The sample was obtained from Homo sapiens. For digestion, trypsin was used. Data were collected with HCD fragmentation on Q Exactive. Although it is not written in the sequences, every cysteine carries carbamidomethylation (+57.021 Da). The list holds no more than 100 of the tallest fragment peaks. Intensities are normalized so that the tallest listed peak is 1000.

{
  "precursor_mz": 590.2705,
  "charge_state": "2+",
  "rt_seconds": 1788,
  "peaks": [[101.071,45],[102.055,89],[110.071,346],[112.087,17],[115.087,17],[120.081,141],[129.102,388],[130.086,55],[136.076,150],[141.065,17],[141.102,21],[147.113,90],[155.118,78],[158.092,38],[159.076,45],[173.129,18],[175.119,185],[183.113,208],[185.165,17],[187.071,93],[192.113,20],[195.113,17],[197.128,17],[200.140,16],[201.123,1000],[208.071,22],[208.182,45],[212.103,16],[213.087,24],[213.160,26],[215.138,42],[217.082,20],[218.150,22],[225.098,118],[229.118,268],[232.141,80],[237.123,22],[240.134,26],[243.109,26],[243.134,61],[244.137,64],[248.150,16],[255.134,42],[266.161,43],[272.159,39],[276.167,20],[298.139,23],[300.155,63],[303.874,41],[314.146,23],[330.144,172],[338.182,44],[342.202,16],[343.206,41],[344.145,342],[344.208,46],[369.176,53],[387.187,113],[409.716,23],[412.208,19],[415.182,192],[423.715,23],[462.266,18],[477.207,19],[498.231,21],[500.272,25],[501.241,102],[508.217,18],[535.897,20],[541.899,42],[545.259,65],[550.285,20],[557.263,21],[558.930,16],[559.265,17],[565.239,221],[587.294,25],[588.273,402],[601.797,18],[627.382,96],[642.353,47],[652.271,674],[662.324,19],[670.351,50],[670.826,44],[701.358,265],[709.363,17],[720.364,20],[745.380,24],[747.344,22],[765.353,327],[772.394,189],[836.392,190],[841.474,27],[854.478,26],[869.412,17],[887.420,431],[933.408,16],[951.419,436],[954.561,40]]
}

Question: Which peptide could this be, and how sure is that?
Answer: {"N(deam)IDALSGM(ox)EGR": "98%"}

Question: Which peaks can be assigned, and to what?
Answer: y1 +R (175.119), y2 +G (232.141), y4 +M(ox)E (508.217), y5 +G (565.239), y6 +S (652.271), y7 +L (765.353), y8 +A (836.392), y9 +D (951.419), b2 +N(deam)I (229.118), b3 +D (344.145), b4 +A (415.182), y1-NH3 (158.092), y5-CH4SO (501.241), y6-CH4SO (588.273), y7-CH4SO (701.358), y7-H2O (747.344), y8-CH4SO (772.394), y9-CH4SO (887.420), y9-H2O (933.408), a2 (201.123), a4 (387.187), DA-CO internal (159.076), DA internal (187.071), ALS internal (272.159), IDA internal (300.155), Imm-E (102.055), Imm-R-NH3 (112.087)

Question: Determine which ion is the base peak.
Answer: The ion observed at m/z 201.123 is a2. It represents the first 2 residues (NI), charge 1+, minus CO.

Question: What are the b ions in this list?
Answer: b2, b3 and b4.

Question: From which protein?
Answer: Troponin I, cardiac muscle (TNNI3, P19429), residues 194 to 204.

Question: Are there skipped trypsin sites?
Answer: No site was missed.